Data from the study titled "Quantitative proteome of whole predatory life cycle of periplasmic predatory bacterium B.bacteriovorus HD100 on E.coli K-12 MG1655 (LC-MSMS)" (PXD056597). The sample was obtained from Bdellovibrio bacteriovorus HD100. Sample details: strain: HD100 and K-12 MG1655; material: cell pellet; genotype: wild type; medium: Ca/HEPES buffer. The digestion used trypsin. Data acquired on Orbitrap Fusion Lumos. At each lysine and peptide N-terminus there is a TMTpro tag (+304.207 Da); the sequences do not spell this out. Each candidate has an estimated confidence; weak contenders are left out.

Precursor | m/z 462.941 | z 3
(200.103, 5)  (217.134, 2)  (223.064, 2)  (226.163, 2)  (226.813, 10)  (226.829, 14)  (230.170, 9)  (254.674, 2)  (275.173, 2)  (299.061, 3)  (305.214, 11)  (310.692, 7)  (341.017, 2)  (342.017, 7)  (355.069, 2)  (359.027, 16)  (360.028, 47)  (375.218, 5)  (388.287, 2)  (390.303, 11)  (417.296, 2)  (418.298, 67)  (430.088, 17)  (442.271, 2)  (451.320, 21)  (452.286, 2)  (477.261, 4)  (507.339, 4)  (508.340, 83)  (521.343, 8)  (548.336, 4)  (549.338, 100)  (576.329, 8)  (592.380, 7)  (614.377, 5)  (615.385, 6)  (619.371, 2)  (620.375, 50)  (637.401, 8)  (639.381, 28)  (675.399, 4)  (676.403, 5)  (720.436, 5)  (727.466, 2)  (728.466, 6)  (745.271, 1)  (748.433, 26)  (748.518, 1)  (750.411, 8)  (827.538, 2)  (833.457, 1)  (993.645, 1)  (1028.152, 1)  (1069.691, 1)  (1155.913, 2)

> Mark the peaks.
internal-AQ 200.103, y1++ 226.163, y2++ 254.674, intact tag 305.214, a1 390.303, b1 418.298, y1 451.320, y2 508.340, a2 521.343, b2 549.338, a3 592.380, b3 620.375, y3 639.381, a4 720.436, b4 748.433, y4-NH3 750.411

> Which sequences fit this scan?
1. LMAQMGK, secure